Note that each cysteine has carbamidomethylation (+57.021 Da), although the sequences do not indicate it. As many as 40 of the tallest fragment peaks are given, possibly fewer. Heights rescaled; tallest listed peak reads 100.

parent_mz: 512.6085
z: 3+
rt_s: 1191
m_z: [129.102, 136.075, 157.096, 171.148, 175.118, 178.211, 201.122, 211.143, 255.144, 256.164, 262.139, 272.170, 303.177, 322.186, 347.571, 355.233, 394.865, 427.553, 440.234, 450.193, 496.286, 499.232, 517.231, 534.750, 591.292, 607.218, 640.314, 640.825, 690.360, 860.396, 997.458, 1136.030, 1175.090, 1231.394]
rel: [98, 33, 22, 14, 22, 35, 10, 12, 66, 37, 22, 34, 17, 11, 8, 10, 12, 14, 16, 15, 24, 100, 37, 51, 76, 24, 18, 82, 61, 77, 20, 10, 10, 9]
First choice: GVVVLAHGYAEHAGR
Estimated confidence: 0.99
Could also be: none
Modifications: none
Calculated mass: 1534.8005 Da
Mass error: +2.1 ppm
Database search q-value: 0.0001
Source protein: Monoacylglycerol lipase (MSMEG_0220, A0QNZ7)
Residues: 32-46
Measured neutral mass: 1534.804 Da
Fragment assignments:
129.102 → a2
136.075 → imm. Y
157.096 → b2
175.118 → y1
256.164 → b3
303.177 → y3
322.186 → int(LAH)
355.233 → b4
427.553 → y12+++
440.234 → y4
499.232 → y9++
534.750 → y10++
591.292 → y11++
640.314 → y6
640.825 → y12++
690.360 → y13++
860.396 → y8
997.458 → y9

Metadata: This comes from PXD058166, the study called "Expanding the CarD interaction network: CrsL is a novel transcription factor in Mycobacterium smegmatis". Species of origin: Mycolicibacterium smegmatis. Experimental condition: material: cells; genotype: ApeB-FLAG; treatment: anhydrotetracycline induction; dose: 10 ng/mL anhydrotetracycline; time: stationary phase (24 h); medium: Middlebrook 7H9 with 0.2% glycerol and 0.05% Tween 80; extract: anti-FLAG immunoprecipitation eluate. Proteins were proteolysed with trypsin. The instrument was Orbitrap Fusion Lumos, and the fragmentation method was HCD.